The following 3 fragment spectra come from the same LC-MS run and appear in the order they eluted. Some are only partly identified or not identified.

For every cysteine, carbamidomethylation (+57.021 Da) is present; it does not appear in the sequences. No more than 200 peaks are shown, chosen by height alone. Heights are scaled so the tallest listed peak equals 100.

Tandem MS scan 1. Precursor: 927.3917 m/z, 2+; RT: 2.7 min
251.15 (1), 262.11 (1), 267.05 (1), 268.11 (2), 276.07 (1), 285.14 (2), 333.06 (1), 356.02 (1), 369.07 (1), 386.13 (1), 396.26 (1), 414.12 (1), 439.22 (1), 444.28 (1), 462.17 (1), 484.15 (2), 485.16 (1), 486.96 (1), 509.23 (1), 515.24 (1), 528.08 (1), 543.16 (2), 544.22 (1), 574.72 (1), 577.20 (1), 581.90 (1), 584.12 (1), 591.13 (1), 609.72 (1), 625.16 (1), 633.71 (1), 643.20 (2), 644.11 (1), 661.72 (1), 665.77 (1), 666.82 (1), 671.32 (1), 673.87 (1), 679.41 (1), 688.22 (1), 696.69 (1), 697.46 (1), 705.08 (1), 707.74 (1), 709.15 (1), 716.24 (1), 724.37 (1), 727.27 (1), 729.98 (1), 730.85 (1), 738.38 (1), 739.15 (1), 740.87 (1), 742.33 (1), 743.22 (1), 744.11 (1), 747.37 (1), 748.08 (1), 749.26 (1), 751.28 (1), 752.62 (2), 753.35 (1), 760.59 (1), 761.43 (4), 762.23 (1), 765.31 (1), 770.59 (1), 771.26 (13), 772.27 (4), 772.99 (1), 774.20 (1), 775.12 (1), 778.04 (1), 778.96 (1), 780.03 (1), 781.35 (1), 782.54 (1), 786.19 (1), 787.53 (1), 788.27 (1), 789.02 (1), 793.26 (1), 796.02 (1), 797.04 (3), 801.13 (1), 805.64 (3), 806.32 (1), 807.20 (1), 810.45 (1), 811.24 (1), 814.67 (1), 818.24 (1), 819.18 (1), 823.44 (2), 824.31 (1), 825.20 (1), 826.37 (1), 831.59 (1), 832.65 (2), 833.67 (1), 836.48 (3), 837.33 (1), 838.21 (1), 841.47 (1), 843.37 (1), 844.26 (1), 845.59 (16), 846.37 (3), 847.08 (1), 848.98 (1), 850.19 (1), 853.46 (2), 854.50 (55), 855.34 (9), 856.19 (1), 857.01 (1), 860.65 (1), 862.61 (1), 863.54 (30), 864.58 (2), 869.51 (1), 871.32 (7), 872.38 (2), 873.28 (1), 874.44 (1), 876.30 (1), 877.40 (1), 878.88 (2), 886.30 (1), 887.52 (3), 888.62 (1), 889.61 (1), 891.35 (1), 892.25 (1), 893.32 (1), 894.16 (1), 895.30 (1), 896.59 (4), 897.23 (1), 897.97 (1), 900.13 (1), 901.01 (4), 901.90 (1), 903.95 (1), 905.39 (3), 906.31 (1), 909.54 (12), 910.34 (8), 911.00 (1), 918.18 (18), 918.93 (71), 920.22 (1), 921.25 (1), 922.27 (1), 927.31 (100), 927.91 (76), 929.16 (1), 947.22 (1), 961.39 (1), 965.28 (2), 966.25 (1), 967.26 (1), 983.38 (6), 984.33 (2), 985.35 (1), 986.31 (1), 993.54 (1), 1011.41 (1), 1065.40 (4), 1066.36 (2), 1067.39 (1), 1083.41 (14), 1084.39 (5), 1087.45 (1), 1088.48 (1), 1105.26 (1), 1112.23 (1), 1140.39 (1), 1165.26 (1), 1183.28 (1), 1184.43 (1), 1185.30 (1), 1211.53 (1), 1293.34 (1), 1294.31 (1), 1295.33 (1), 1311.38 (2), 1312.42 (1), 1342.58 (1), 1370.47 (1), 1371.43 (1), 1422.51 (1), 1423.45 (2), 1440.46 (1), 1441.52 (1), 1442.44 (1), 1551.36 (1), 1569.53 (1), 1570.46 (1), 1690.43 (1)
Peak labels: y15²⁺ at 863.54, precursor-H2O²⁺ at 918.18, b15-H2O²⁺ at 845.59, b9 at 1083.41, y7 at 771.26, b7 at 871.32, y9 at 983.38, b9 isotope at 1084.39, y7 isotope at 772.27, b9-H2O at 1065.40, b13²⁺ at 761.43, a5 at 643.20, b7-H2O at 853.46, b4 at 543.16, b7 isotope at 872.38, y9 isotope at 984.33, b2-NH3 at 268.11, y13-NH3 at 1423.45, y9-H2O at 965.28, y12 at 1311.38, b2 at 285.14, y4 at 484.15, y14 at 1569.53, y12 isotope at 1312.42, y9-H2O isotope at 966.25, b4 isotope at 544.22, y14 isotope at 1570.46, y4 isotope at 485.16
ID: QREEQAEPDGTEEADK plus a sodium ion in place of a proton (+21.982 Da), site not determined [very likely, 90%]
Protein match: Myosin-7 (MYH7, P12883)
Organism: Homo sapiens
Neutral mass: 1852.769 Da

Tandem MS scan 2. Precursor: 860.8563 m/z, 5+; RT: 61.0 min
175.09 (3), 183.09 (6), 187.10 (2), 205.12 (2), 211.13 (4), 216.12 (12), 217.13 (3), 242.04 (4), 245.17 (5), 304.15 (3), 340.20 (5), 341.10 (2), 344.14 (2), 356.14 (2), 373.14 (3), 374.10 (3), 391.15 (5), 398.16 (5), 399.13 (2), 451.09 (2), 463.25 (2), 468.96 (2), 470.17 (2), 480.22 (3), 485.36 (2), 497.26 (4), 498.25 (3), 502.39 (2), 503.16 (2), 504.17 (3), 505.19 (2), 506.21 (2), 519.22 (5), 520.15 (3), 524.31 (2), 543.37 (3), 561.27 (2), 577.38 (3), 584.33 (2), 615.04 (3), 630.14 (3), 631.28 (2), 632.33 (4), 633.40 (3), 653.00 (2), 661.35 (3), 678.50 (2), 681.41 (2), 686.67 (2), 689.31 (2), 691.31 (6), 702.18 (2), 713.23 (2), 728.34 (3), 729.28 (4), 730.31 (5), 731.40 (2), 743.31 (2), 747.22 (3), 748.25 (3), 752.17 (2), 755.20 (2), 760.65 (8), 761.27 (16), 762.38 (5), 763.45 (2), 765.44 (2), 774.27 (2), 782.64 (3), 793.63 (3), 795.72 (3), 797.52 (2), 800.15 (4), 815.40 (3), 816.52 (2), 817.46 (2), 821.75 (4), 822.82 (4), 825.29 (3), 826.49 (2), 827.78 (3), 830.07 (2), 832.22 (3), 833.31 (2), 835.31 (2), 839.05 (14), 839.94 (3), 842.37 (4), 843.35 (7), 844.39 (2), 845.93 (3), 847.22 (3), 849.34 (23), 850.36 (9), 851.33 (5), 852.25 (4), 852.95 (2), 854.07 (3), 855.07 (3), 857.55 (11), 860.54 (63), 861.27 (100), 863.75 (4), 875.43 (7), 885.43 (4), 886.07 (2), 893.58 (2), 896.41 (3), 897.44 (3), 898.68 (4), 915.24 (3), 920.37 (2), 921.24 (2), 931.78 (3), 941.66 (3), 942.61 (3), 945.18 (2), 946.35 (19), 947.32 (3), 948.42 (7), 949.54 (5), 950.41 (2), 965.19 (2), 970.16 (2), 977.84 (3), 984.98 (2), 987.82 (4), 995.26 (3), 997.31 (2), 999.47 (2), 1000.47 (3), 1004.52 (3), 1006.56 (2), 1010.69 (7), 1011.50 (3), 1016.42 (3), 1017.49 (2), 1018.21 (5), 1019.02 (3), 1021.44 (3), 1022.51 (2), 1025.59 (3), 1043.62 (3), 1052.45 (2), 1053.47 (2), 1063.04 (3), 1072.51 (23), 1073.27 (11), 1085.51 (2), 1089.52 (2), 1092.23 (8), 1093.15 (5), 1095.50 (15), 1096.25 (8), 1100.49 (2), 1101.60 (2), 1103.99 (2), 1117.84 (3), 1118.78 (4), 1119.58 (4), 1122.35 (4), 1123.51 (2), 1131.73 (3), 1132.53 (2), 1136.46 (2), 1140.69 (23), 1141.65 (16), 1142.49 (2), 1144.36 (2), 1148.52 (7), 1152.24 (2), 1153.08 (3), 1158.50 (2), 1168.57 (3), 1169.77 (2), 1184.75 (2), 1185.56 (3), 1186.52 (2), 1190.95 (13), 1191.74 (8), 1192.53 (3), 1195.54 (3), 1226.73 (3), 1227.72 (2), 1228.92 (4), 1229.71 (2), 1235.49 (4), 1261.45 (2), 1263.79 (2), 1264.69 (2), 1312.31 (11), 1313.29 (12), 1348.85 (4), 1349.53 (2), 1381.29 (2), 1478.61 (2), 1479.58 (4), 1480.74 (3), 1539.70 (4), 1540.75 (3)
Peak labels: y21²⁺ at 1140.69, y8 at 849.34, b30³⁺ at 1072.51, b11-H2O or y30³⁺ at 1095.50, b16²⁺ at 839.05, y33³⁺ at 1190.95, y24²⁺ at 1312.31, y8 isotope at 850.36, y20²⁺ at 1092.23, b19²⁺ at 1010.69, y24³⁺ at 875.43, y9 at 948.42, y6 at 691.31, b5 at 519.22, y9 isotope at 949.54, b4 at 391.15, b7 at 729.28, b15 at 1539.70, b3 at 304.15, y5 at 577.38, b15 isotope at 1540.75, b12 at 1226.73, y1 at 175.09, b10 at 1016.42, y4 at 506.21, y23²⁺ at 1263.79, b2 at 205.12, y10 at 1085.51, b12 isotope at 1227.72, b10 isotope at 1017.49, b10-NH3 at 999.47, b5-NH3 at 502.39
ID: FGVSKPLESAPIIAEHPFVPPSAPTRPEVYHVSANAMSIR picked at isotope +1 [very likely, 90%]
Protein match: Titin (TTN, Q8WZ42)
Organism: Homo sapiens
Neutral mass: 4299.245 Da (M+1 peak)

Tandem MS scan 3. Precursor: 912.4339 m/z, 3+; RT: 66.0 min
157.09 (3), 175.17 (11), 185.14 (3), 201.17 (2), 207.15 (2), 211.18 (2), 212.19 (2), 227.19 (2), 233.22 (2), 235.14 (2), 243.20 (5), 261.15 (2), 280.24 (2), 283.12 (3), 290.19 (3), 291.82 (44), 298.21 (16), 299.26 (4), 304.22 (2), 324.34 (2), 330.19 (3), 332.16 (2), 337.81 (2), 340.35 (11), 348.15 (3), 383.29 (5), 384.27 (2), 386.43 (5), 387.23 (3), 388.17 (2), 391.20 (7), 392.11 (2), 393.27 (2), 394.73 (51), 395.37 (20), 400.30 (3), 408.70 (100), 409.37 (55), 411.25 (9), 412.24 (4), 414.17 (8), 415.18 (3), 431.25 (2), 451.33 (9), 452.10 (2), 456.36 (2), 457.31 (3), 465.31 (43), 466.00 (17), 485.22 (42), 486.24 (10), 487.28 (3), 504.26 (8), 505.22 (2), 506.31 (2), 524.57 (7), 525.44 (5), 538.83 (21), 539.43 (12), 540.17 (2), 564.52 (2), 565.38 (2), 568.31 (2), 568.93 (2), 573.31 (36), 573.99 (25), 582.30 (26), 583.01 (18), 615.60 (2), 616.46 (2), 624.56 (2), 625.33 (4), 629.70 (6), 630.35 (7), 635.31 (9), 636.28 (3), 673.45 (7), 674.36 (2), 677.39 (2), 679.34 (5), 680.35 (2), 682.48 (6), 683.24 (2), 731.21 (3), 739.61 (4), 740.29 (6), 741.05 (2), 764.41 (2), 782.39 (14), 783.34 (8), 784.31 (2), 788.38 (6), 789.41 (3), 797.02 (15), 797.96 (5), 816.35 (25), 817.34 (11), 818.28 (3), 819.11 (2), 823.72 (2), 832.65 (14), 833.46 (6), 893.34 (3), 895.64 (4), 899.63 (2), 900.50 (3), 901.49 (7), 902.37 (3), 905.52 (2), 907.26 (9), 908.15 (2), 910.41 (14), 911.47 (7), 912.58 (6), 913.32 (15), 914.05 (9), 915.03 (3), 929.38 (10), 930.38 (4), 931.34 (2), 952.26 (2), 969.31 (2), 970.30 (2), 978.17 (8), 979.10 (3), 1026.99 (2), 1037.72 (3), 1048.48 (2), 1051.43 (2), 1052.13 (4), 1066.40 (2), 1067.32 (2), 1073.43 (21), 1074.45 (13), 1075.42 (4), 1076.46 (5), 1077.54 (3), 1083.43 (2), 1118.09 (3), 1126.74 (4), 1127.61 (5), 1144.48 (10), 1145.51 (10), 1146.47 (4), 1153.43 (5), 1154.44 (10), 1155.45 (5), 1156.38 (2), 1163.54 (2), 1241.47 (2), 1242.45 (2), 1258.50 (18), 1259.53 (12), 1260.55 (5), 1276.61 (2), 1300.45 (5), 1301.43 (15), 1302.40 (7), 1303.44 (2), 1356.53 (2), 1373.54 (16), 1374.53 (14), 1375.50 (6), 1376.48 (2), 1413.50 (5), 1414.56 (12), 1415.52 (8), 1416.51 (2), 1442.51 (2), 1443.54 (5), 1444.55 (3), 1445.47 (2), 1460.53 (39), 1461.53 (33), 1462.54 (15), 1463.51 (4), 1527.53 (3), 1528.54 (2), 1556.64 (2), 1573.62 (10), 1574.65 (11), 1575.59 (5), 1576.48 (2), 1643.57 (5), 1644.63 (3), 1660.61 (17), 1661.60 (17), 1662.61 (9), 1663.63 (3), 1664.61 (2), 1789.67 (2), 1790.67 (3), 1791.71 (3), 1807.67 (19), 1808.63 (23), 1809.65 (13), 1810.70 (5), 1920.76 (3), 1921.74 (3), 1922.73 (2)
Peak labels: no assignments
ID: unidentified
Neutral mass: 2734.280 Da

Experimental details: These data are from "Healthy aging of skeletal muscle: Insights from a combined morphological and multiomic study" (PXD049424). Origin (species): Homo sapiens. The protease used was trypsin. Instrument: Orbitrap Fusion Lumos (fragmentation by HCD). The fragment scans are low resolution (about ±0.5 m/z).